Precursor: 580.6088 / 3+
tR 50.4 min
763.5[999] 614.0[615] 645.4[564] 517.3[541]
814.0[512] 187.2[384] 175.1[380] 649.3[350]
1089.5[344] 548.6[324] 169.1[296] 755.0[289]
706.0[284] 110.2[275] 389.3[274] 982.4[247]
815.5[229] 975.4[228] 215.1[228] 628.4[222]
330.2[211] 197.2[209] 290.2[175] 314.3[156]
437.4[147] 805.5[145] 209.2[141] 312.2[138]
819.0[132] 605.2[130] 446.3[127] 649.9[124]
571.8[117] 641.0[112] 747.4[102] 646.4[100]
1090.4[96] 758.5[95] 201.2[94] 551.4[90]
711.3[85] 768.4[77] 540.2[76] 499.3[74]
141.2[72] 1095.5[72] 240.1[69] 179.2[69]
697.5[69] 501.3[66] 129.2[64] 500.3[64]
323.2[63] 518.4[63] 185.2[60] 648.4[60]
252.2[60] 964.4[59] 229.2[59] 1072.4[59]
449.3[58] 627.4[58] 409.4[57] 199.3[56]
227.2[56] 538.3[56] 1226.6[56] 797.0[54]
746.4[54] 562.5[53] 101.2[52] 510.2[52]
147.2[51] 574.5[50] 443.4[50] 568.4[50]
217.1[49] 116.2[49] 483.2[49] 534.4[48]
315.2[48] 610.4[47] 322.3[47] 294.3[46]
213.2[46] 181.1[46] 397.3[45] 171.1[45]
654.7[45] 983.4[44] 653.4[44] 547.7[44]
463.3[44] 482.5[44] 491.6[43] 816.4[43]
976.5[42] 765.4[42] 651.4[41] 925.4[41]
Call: [Acetyl]-ATDIAHNC[Carbamidomethyl]GLQQVDR
Certainty: 60%
Neutral mass: 1738.805 Da
Fragment annotation: y(1) +R 175.1; y(2) +D 290.2; y(3) +V 389.3; y(4) +Q 517.3; y(5) +Q 645.4; y(5)^2 323.2; y(6) +L 758.5; y(7) +G 815.5; y(8) +C[Carbamidomethyl] 975.4; y(9) +N 1089.5; y(10) +H 1226.6; y(10)^2 614.0; y(11)^2 +A 649.3; y(12)^2 +I 706.0; y(13)^2 +D 763.5; y(14)^2 +T 814.0; b(2) +[Acetyl]-AT 215.1; b(3) +D 330.2; b(4) +I 443.4; b(6) +AH 651.4; b(7) +N 765.4; b(8) +C[Carbamidomethyl] 925.4; b(8)^2 463.3; b(9) +G 982.4; b(10) +L 1095.5; b(10)^2 548.6; y(4)-H2O 499.3; y(5)-H2O 627.4; y(5)-NH3 628.4; b(2)-H2O 197.2; b(3)-H2O 312.2; b(7)-H2O 747.4; b(9)-H2O 964.4; a(2) 187.2; immonium H 110.2; y(4)+i 518.4; y(5)+i 646.4; y(7)+i 816.4; y(8)+i 976.5; b(9)+i 983.4; y(9)+i 1090.4

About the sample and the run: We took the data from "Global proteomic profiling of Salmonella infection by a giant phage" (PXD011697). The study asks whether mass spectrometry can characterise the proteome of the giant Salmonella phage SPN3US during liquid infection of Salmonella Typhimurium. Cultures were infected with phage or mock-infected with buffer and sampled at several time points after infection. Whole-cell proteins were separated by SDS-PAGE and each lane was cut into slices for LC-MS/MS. The protease used was trypsin. The instrument used was Orbitrap Fusion Lumos. The fragment scans are low resolution (about ±0.5 m/z).